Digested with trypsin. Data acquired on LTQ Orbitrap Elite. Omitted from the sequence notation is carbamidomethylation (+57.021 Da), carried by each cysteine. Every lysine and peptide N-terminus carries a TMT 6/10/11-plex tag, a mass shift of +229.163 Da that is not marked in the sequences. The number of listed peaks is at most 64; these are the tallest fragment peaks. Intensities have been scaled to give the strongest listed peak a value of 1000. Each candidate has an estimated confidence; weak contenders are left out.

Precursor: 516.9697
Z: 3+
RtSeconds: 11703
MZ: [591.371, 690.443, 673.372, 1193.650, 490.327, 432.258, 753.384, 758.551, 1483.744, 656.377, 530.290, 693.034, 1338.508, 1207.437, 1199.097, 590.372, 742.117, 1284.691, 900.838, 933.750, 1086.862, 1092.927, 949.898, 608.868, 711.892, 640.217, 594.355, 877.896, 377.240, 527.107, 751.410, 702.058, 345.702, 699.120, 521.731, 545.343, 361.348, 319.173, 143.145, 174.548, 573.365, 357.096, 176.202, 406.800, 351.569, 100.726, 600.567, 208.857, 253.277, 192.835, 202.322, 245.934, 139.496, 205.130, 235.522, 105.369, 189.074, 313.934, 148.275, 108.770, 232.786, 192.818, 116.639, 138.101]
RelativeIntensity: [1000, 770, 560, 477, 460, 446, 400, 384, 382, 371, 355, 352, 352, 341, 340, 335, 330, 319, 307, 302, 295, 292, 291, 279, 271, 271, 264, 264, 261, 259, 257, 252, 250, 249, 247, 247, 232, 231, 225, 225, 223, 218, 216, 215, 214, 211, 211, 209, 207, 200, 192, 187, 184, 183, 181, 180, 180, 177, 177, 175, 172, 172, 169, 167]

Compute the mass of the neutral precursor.
The calculation (m/z − 1.00728) × 3 returns 1547.887 Da.

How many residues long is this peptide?
A total of 12 residues.

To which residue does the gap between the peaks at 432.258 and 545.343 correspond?
Subtraction gives 113.085, which matches the residue mass of leucine or isoleucine (L/I) (113.084).

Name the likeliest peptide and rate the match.
FLTVADQLLSGR (0.99)

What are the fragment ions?
319.173: y3; 377.240: b1; 432.258: y4; 490.327: b2; 530.290: y10^2+; 545.343: y5; 573.365: b3-H2O; 591.371: b3; 656.377: y6-NH3; 690.443: b4

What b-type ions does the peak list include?
b1, b2, b3 and b4.